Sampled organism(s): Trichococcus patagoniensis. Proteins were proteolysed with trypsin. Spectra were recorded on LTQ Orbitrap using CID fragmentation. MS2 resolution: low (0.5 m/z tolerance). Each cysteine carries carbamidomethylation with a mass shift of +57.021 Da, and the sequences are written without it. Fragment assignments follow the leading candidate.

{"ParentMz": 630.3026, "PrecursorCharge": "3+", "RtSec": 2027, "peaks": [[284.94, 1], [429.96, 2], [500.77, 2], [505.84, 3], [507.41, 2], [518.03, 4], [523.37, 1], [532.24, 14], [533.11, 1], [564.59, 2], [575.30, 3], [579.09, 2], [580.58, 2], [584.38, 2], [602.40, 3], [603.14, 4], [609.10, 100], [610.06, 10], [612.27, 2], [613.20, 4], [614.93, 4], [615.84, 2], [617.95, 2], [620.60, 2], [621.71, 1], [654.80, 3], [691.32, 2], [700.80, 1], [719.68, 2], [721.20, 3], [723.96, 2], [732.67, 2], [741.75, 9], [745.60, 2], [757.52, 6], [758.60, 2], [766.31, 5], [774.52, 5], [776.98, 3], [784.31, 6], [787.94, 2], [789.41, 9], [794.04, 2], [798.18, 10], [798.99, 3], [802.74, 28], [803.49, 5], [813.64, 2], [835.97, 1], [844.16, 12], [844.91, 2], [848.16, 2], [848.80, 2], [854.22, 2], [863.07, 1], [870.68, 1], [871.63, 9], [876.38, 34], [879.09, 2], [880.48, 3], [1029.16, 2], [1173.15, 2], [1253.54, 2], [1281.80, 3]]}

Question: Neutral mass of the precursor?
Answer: Neutral mass = 3 × (m/z − 1.00728) = 1887.886 Da.

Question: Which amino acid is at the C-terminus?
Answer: K = lysine.

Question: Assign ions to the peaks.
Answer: 505.84 (y8^2) | 802.74 (y13^2) | 876.38 (y14^2) | 741.75 (b12^2) | 798.18 (b13^2) | 871.63 (b14^2) | 789.41 (b13-H2O^2)

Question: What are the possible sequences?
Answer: HM[Oxidation]YGMNERQFATLFK
Certainty: probable